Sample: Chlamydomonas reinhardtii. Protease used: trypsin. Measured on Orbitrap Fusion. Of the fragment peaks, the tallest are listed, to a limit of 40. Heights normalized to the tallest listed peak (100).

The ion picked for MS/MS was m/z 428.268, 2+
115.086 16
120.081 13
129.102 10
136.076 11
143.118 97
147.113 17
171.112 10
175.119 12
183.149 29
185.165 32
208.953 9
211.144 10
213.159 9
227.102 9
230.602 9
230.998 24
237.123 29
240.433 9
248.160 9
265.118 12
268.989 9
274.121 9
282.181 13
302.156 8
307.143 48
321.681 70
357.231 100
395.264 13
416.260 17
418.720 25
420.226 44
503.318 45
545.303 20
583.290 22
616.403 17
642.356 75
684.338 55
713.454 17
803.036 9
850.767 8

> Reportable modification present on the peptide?
None to report.

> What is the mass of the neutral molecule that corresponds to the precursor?
Evaluating 2 × (m/z − 1.00728) gives 854.521 Da.

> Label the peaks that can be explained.
y(7)++ 357.231; y(5)+ 503.318; y(7)+ 713.454; y(6)+ 616.403; y(1)+ 147.113; a(2)+ 115.086; int(PLAL) 395.264; int(APL) 282.181; y(1)-H2O+ 129.102; y(2)+ 248.160

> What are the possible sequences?
AAPLALATK [very strong]

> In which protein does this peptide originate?
Central pair complex 1 (CPC1, Q6J4H1), residues 1371 to 1379.

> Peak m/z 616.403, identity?
At m/z 616.403: y(6)+, corresponding to the last 6 residues (LALATK), charge 1+.